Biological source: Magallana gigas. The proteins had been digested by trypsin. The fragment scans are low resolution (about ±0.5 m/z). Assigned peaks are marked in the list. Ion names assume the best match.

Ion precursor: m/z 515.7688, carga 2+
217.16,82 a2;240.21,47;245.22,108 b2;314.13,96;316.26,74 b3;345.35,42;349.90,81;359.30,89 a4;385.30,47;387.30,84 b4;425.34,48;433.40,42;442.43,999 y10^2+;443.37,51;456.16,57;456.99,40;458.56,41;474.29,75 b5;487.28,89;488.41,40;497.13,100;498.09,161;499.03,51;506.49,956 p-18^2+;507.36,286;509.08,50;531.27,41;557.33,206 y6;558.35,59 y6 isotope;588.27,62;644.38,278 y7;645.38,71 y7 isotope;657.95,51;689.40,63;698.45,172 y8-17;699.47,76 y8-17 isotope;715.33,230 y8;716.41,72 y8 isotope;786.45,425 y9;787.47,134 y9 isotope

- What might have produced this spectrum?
  FPAASPAAGNK, near certain

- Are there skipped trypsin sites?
  Missed sites: 0.

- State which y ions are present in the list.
  y6, y7, y8, y9 and y10.

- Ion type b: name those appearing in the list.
  b2, b3, b4 and b5.